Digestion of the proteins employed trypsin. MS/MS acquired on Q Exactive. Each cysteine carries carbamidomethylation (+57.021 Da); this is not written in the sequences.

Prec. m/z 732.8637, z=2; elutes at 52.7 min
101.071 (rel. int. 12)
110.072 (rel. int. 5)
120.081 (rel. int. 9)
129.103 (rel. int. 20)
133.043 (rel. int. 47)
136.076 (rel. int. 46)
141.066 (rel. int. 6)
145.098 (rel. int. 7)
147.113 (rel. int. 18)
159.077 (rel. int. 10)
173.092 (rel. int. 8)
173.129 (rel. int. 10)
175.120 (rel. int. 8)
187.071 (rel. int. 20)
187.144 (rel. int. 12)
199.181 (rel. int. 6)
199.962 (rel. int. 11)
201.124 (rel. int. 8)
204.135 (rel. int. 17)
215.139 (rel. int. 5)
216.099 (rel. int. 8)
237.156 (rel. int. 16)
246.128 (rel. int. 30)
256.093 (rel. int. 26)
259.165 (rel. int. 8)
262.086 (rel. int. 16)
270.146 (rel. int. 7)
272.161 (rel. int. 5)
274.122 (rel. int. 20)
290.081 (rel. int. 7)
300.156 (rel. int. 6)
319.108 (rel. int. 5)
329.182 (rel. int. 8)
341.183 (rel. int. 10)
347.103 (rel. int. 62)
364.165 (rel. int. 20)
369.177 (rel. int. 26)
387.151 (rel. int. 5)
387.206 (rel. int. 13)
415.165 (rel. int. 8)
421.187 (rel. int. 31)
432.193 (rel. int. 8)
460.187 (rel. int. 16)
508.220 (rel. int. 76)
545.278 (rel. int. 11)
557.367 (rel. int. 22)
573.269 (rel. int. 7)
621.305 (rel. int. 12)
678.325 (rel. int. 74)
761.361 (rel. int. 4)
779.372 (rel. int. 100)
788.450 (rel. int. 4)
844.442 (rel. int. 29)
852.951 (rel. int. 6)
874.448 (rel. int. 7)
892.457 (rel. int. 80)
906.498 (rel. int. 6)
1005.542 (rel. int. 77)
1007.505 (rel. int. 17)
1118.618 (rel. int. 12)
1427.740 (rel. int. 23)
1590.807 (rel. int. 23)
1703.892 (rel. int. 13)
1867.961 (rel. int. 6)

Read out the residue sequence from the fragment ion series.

A neutral mass of 1463.713 Da follows from the precursor at m/z 732.8637 with charge 2+.

y ladder (C-terminus first), start = water + proton (19.018):
y1 147.113: +128.095 = K
y2 204.135: +57.022 = G
y3 364.165: +160.030 = C(+57.02)
y4 421.187: +57.022 = G
y5 508.220: +87.033 = S
y6 621.305: +113.085 = L/I
y7 678.325: +57.020 = G
y8 779.372: +101.047 = T
y9 892.457: +113.085 = L/I
y10 1005.542: +113.085 = L/I
y11 1118.618: +113.076 = L/I
Subtracting the last y ion from MH+: 346.10 = perhaps C(+57.02) + W (order unknown)

b series (read from the N-terminus; start 1.007, a proton):
b 187.071: +186.064 = perhaps W, or A + D, or E + G (order unknown)
b 347.103: +160.032 = C(+57.02)
b 460.187: +113.084 = L/I
b 573.269: +113.082 = L/I

So far the sequence reads <186.064>CLLLTGLSGCGK, with masses in place of the unread parts. L stands for leucine or isoleucine, which have the same mass.

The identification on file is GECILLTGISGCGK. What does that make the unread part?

Gap 186.064 -> GE (186.064)
The peptide's calculated mass is 1463.711 Da.

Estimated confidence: 95%
Marked peaks:
- y1-H2O, 129.103
- Imm-C(cam), 133.043
- y1, 147.113
- a2, 159.077
- internal-IS-CO, 173.129
- b2, 187.071
- internal-LT-CO, 187.144
- internal-IS, 201.124
- y2, 204.135
- internal-LT, 215.139
- internal-CI-CO, 246.128
- internal-EC-CO, 262.086
- internal-LTG, 272.161
- internal-CI, 274.122
- internal-EC, 290.081
- a3, 319.108
- b3, 347.103
- y3, 364.165
- internal-CIL, 387.206
- y4, 421.187
- a4, 432.193
- b4, 460.187
- y5, 508.220
- a5, 545.278
- b5, 573.269
- y6, 621.305
- y7, 678.325
- y8-H2O, 761.361
- y8, 779.372
- y9-H2O, 874.448
- y9, 892.457
- y10, 1005.542
- y11, 1118.618